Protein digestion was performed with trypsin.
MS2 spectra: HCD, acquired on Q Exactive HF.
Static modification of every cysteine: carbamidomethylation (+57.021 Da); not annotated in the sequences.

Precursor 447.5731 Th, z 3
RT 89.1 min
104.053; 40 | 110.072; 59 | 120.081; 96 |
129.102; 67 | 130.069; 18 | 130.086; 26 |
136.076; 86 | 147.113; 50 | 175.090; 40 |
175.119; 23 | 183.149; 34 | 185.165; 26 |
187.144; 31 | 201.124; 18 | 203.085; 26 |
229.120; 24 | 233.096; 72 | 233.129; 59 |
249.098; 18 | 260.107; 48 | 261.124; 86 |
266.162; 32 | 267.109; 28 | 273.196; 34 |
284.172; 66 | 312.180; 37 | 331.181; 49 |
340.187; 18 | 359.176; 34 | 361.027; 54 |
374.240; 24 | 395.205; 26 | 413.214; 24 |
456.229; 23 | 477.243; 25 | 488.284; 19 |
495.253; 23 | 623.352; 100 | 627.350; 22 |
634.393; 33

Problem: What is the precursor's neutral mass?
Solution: The calculation (m/z − 1.00728) × 3 returns 1339.697 Da.

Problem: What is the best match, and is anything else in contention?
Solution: MAGVPYVPIEHK (0.99)

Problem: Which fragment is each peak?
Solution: y1 = 147.113, y2 = 284.172, y3 = 413.214, y5 = 623.352, y5^2 = 312.180, b2 = 203.085, b3 = 260.107, b4 = 359.176, b5 = 456.229, y1-H2O = 129.102, y1-NH3 = 130.086, y2-H2O = 266.162, y3-H2O = 395.205, a2 = 175.090, a4 = 331.181, internal PY-CO = 233.129, internal EH-H2O = 249.098, internal PY = 261.124, internal EH = 267.109, internal PIE = 340.187, internal PIEH = 477.243, Imm-M = 104.053, Imm-H = 110.072, Imm-Y = 136.076

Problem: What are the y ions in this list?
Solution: y1, y2, y3 and y5.

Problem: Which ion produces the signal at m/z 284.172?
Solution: At m/z 284.172 the ion is y2, which denotes the last 2 residues (HK), charge 1+.